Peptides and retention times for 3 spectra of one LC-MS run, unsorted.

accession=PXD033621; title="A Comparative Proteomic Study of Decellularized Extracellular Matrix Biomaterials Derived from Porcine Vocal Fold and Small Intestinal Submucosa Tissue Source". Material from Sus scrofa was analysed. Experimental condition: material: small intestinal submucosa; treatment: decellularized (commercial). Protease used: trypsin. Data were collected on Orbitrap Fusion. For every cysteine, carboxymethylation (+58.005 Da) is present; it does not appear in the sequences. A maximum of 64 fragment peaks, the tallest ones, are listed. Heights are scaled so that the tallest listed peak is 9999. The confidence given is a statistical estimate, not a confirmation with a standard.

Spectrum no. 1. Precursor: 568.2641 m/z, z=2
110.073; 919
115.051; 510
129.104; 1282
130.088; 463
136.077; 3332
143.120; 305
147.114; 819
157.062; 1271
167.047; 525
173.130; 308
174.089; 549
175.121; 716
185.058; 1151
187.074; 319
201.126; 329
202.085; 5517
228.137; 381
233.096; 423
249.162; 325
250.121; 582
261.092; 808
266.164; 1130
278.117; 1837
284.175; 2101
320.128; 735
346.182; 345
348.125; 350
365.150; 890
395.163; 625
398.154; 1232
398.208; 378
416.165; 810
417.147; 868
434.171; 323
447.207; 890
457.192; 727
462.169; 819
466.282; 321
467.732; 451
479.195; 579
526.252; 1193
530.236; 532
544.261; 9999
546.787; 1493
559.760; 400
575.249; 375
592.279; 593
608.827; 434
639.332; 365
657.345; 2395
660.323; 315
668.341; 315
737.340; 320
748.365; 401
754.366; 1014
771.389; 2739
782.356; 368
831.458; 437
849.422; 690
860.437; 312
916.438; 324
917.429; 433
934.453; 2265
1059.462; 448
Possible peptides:
1. SNYNLPM(diox)HK, 0.90
Labelled peaks:
110.073; 919 "imm(H)"
115.051; 510 "unassigned"
129.104; 1282 "y(1)-H2O"
130.088; 463 "y(1)-NH3"
136.077; 3332 "imm(Y)"
143.120; 305 "unassigned"
147.114; 819 "y(1)"
157.062; 1271 "unassigned"
167.047; 525 "unassigned"
173.130; 308 "unassigned"
174.089; 549 "a(2)"
175.121; 716 "unassigned"
185.058; 1151 "b(2)-NH3"
187.074; 319 "unassigned"
201.126; 329 "unassigned"
202.085; 5517 "b(2)"
228.137; 381 "int NL"
233.096; 423 "int PM(diox)-CO"
249.162; 325 "unassigned"
250.121; 582 "int NY-CO"
261.092; 808 "int PM(diox)"
266.164; 1130 "y(2)-H2O"
278.117; 1837 "int NY"
284.175; 2101 "y(2)"
320.128; 735 "unassigned"
346.182; 345 "unassigned"
348.125; 350 "b(3)-NH3"
365.150; 890 "b(3)"
395.163; 625 "unassigned"
398.154; 1232 "int PM(diox)H"
398.208; 378 "unassigned"
416.165; 810 "unassigned"
417.147; 868 "unassigned"
434.171; 323 "unassigned"
447.207; 890 "y(3)"
457.192; 727 "unassigned"
462.169; 819 "b(4)-NH3"
466.282; 321 "unassigned"
467.732; 451 "y(7)²⁺"
479.195; 579 "b(4)"
526.252; 1193 "y(4)-H2O"
530.236; 532 "unassigned"
544.261; 9999 "y(4)"
546.787; 1493 "unassigned"
559.760; 400 "p-NH3²⁺"
575.249; 375 "b(5)-NH3"
592.279; 593 "b(5)"
608.827; 434 "unassigned"
639.332; 365 "unassigned"
657.345; 2395 "y(5)"
660.323; 315 "unassigned"
668.341; 315 "unassigned"
737.340; 320 "unassigned"
748.365; 401 "unassigned"
754.366; 1014 "y(6)-NH3"
771.389; 2739 "y(6)"
782.356; 368 "unassigned"
831.458; 437 "unassigned"
849.422; 690 "unassigned"
860.437; 312 "unassigned"
916.438; 324 "unassigned"
917.429; 433 "y(7)-NH3"
934.453; 2265 "y(7)"
1059.462; 448 "unassigned"
Elution time: 31.3 minutes

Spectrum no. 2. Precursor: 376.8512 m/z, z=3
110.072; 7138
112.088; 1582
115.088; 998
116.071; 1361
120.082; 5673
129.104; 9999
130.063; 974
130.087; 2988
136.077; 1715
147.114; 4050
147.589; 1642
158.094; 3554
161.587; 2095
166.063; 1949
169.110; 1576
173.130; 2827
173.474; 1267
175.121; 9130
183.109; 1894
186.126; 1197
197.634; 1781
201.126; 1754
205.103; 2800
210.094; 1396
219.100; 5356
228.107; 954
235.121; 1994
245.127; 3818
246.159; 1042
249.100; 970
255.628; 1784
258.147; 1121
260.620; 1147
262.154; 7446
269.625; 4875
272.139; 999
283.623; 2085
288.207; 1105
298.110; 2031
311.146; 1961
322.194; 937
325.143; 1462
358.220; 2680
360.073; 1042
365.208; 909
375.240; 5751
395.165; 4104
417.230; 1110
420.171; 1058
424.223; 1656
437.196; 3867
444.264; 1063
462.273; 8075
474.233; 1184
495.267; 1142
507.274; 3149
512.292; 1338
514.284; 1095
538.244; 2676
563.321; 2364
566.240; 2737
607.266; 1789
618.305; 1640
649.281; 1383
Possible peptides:
1. (fo)-HRDETSLSR, 0.90
Labelled peaks:
110.072; 7138 "imm(H)"
112.088; 1582 "imm(R-NH3)"
115.088; 998 "unassigned"
116.071; 1361 "unassigned"
120.082; 5673 "unassigned"
129.104; 9999 "unassigned"
130.063; 974 "unassigned"
130.087; 2988 "unassigned"
136.077; 1715 "unassigned"
147.114; 4050 "unassigned"
147.589; 1642 "unassigned"
158.094; 3554 "y(1)-NH3"
161.587; 2095 "b(2)²⁺"
166.063; 1949 "b(1)"
169.110; 1576 "unassigned"
173.130; 2827 "int SL-CO"
173.474; 1267 "unassigned"
175.121; 9130 "y(1)"
183.109; 1894 "unassigned"
186.126; 1197 "unassigned"
197.634; 1781 "unassigned"
201.126; 1754 "int SL"
205.103; 2800 "unassigned"
210.094; 1396 "b(3)-H2O²⁺"
219.100; 5356 "b(3)²⁺"
228.107; 954 "unassigned"
235.121; 1994 "unassigned"
245.127; 3818 "y(2)-NH3"
246.159; 1042 "unassigned"
249.100; 970 "unassigned"
255.628; 1784 "unassigned"
258.147; 1121 "unassigned"
260.620; 1147 "unassigned"
262.154; 7446 "y(2)"
269.625; 4875 "unassigned"
272.139; 999 "int RD"
283.623; 2085 "b(4)²⁺"
288.207; 1105 "unassigned"
298.110; 2031 "unassigned"
311.146; 1961 "unassigned"
322.194; 937 "unassigned"
325.143; 1462 "b(5)-H2O²⁺"
358.220; 2680 "unassigned"
360.073; 1042 "unassigned"
365.208; 909 "unassigned"
375.240; 5751 "y(3)"
395.165; 4104 "unassigned"
417.230; 1110 "unassigned"
420.171; 1058 "b(3)-NH3"
424.223; 1656 "unassigned"
437.196; 3867 "b(3)"
444.264; 1063 "y(4)-H2O"
462.273; 8075 "y(4)"
474.233; 1184 "unassigned"
495.267; 1142 "unassigned"
507.274; 3149 "unassigned"
512.292; 1338 "unassigned"
514.284; 1095 "unassigned"
538.244; 2676 "a(4)"
563.321; 2364 "y(5)"
566.240; 2737 "b(4)"
607.266; 1789 "unassigned"
618.305; 1640 "unassigned"
649.281; 1383 "b(5)-H2O"
Elution time: 21.6 minutes

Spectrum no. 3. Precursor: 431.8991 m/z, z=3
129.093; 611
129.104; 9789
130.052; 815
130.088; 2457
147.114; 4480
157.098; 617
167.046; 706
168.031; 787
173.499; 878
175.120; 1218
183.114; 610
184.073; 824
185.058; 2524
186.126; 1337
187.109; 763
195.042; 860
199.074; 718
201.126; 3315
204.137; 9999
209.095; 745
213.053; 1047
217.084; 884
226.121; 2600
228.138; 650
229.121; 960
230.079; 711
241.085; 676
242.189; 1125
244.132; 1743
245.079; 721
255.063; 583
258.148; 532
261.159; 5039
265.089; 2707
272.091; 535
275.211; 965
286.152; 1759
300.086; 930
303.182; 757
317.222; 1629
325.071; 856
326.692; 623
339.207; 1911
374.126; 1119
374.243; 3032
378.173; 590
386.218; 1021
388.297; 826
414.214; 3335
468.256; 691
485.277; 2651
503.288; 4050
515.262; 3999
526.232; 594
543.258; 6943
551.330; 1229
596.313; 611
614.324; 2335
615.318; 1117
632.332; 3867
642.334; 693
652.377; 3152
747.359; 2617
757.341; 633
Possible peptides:
1. REQEVTM(diox)LKK, 0.90
Labelled peaks:
129.093; 611 "unassigned"
129.104; 9789 "y(1)-H2O"
130.052; 815 "unassigned"
130.088; 2457 "y(1)-NH3"
147.114; 4480 "y(1)"
157.098; 617 "unassigned"
167.046; 706 "unassigned"
168.031; 787 "unassigned"
173.499; 878 "unassigned"
175.120; 1218 "unassigned"
183.114; 610 "unassigned"
184.073; 824 "unassigned"
185.058; 2524 "unassigned"
186.126; 1337 "unassigned"
187.109; 763 "unassigned"
195.042; 860 "unassigned"
199.074; 718 "unassigned"
201.126; 3315 "unassigned"
204.137; 9999 "unassigned"
209.095; 745 "unassigned"
213.053; 1047 "unassigned"
217.084; 884 "unassigned"
226.121; 2600 "unassigned"
228.138; 650 "unassigned"
229.121; 960 "unassigned"
230.079; 711 "unassigned"
241.085; 676 "unassigned"
242.189; 1125 "unassigned"
244.132; 1743 "unassigned"
245.079; 721 "unassigned"
255.063; 583 "unassigned"
258.148; 532 "unassigned"
261.159; 5039 "unassigned"
265.089; 2707 "unassigned"
272.091; 535 "unassigned"
275.211; 965 "y(2)"
286.152; 1759 "b(2)"
300.086; 930 "unassigned"
303.182; 757 "unassigned"
317.222; 1629 "unassigned"
325.071; 856 "unassigned"
326.692; 623 "y(5)²⁺"
339.207; 1911 "unassigned"
374.126; 1119 "unassigned"
374.243; 3032 "unassigned"
378.173; 590 "int TM(diox)L"
386.218; 1021 "a(3)"
388.297; 826 "y(3)"
414.214; 3335 "b(3)"
468.256; 691 "unassigned"
485.277; 2651 "unassigned"
503.288; 4050 "unassigned"
515.262; 3999 "a(4)"
526.232; 594 "b(4)-NH3"
543.258; 6943 "b(4)"
551.330; 1229 "y(4)"
596.313; 611 "unassigned"
614.324; 2335 "unassigned"
615.318; 1117 "unassigned"
632.332; 3867 "unassigned"
642.334; 693 "b(5)"
652.377; 3152 "y(5)"
747.359; 2617 "unassigned"
757.341; 633 "unassigned"
Elution time: 20.3 minutes